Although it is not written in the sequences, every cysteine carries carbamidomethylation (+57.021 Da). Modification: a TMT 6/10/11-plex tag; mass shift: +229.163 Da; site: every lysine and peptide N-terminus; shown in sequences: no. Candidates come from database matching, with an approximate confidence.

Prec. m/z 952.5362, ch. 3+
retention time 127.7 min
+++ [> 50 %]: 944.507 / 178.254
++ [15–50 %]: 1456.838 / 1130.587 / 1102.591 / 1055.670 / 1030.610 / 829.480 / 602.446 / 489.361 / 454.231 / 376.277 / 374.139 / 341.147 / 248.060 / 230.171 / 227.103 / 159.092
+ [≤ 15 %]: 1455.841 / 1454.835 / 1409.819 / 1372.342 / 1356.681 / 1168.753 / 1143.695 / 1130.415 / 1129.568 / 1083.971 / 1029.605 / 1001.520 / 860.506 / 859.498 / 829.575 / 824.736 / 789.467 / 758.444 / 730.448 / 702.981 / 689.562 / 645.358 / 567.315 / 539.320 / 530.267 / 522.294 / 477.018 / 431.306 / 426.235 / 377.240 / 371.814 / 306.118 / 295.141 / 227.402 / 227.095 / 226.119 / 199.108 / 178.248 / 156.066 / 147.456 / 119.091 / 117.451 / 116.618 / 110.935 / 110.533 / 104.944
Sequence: FGPNIADWPEM[+15.9949]IALPENILLK
How sure: 99%
Not ruled out: none found
Calculated mass: 2854.5709 Da; Precursor mass error: +5.6 ppm; Matched intensity: 62%; Backbone bonds with an ion: 13 of 20; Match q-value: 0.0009; Protein: Aconitate hydratase domain protein (Dhaf_1133, B8FZW9); Measured neutral mass: 2854.587 Da; Order not fixed by the main ion series: G2-N4, P9-E10, M11-A13, P15-E16, N17-I18
Fragment annotation:
944.507,b7
1130.587,b8
1055.670,y7
227.103,int. PE
376.277,y1
489.361,y2
374.139,int. PEM[+15.9949]
602.446,y3
829.480,b6
230.171,tag ion
341.147,int. PEN
159.092,imm(W)
1102.591,a8
454.231,int. LPEN
758.444,b5
199.108,int. PE-CO
645.358,b4
829.575,y5
1168.753,y8
1356.681,b10
377.240,b1
730.448,a5
567.315,int. PENIL

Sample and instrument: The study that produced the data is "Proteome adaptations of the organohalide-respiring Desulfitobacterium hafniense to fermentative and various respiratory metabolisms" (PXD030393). Sample from Desulfitobacterium hafniense DCB-2. Digestion enzyme: trypsin. Measured on Orbitrap Fusion Lumos (HCD).